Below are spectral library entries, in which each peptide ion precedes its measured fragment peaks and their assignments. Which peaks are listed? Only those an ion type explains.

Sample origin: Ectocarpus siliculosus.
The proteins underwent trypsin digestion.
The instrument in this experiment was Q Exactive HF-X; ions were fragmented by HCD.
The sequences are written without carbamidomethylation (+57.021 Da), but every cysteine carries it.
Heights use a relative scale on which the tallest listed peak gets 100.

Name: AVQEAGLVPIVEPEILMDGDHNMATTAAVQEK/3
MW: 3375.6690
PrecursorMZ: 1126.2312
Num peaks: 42
258.108 14 QE internal
299.171 13 b3
310.212 12 LVP internal
329.146 11 QEA internal
341.219 5 AGLV internal
371.191 8 EAGL internal
386.204 5 y3-H2O
387.189 6 y3-NH3
404.215 9 y3
428.214 11 b4
439.256 20 PIVE internal
482.225 9 b5-NH3
499.251 13 b5
503.283 9 y4
556.272 15 b6
574.325 9 y5
641.365 12 a7
645.357 5 y6
651.340 5 b7-H2O
652.332 10 b7-NH3
669.357 45 b7
740.430 5 a8
746.409 6 y7
750.422 6 b8-H2O
751.401 6 b8-NH3
768.427 26 b8
847.454 7 y8
1086.009 30 y20++
1150.533 11 y21++
1163.583 6 y11
1200.070 10 y22++
1296.135 8 y24-H2O++
1296.631 14 y24-NH3++
1300.634 11 y12
1305.122 100 y24++
1354.672 14 y25++
1415.647 5 y13
1472.681 16 y14
1587.715 9 y15
1718.743 10 y16
1831.844 11 y17
2171.018 19 y20
Match probability: 99%

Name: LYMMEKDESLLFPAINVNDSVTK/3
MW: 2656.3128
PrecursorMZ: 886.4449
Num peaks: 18
248.161 8 y2
249.160 16 a2
277.154 13 b2
396.227 8 PAIN internal
579.313 46 y11++
652.847 15 y12++
663.330 19 y6
762.399 14 y7
876.442 37 y8
989.527 26 y9
1060.565 18 y10
1109.458 9 b9-H2O
1127.471 15 b9
1157.619 100 y11
1222.557 8 b10-H2O
1240.561 24 b10
1304.691 13 y12
1353.647 15 b11
Match probability: 99%

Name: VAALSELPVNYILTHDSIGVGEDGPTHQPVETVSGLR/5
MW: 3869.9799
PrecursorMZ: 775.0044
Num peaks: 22
311.171 27 PVN internal
330.166 20 LSE internal
345.227 21 y3
355.235 18 b4
432.257 74 y4
531.329 27 y5
553.300 20 b6-H2O
571.308 41 b6
632.377 47 y6
684.391 38 b7
730.382 21 y14-H2O++
739.396 52 y14++
761.416 75 y7
796.904 46 y15++
861.427 23 y16++
881.435 25 y17-NH3++
889.936 99 y17++
939.472 34 y18++
957.537 100 y9
967.987 38 y19++
997.825 27 y28+++
1085.591 24 y10
Match probability: 99%

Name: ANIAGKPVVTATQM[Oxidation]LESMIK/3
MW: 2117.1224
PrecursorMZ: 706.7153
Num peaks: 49
147.113 23 y1
158.093 6 a2
169.061 22 b2-NH3
169.134 9 PV-CO internal
173.093 5 TA internal
186.088 100 b2
186.124 21 GK internal
197.129 13 PV internal
200.139 7 NI-CO internal
228.134 5 NI internal
230.114 9 TQ internal
257.161 9 AGK internal
260.197 14 y2
271.176 10 a3
296.197 10 PVV internal
299.172 36 b3
353.180 6 b4-NH3
370.206 13 b4
391.239 6 y3
397.245 5 PVVT internal
427.230 5 b5
478.271 24 y4
489.242 6 y8-H2O++
555.327 6 b6
607.312 19 y5
699.875 5 b14++
720.397 24 y6
734.415 5 b8-NH3
751.448 12 b8
773.407 5 y14-H2O++
803.432 15 y7-CH4SO
850.521 14 b9
867.433 27 y7
901.974 8 y17-NH3++
910.484 6 y17++
931.495 7 y8-CH4SO
933.555 5 b10-H2O
951.560 8 b10
978.461 9 y8-NH3
995.492 12 y8
1022.599 6 b11
1032.542 12 y9-CH4SO
1096.538 17 y9
1103.585 6 y10-CH4SO
1167.575 8 y10
1204.620 7 y11-CH4SO
1250.608 5 y11-H2O
1268.628 11 y11
1563.810 7 y14
Match probability: 99%